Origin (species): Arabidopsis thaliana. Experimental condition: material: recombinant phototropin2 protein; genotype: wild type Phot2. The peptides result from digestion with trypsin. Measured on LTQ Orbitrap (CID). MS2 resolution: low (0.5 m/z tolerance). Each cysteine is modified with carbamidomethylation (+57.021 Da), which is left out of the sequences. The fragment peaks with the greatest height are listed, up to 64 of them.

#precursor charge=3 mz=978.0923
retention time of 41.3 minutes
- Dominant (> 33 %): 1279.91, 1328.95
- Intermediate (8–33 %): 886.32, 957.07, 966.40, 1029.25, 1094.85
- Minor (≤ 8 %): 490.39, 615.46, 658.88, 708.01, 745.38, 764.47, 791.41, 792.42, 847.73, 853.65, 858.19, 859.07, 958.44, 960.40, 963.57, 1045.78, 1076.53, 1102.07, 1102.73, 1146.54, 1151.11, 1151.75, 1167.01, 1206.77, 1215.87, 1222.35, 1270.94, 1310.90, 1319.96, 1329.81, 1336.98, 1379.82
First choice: M[Oxidation]EPEELMLSTEVIGQRDS[Phospho]WDLSDR
Reliability: probable, 90%
Not ruled out: M[Oxidation]EPEELMLSTEVIGQRDSWDLS[Phospho]DR, outside chance, 5%
Mods: oxidation on M1 and phosphorylation on S18
Calculated mass: 2931.2668 Da
Cleavages seen: 7 of 23
Precursor neutral mass: 2931.255 Da
Marked peaks for the leading candidate: 490.39: y4, 708.01: y11++, 886.32: y22+++, 1029.25: y17++, 1045.78: y18-H3PO4++, 1094.85: y18++, 1151.11: y19++, 1215.87: y20++, 1279.91: y22-H3PO4++ or y21++, 1328.95: y22++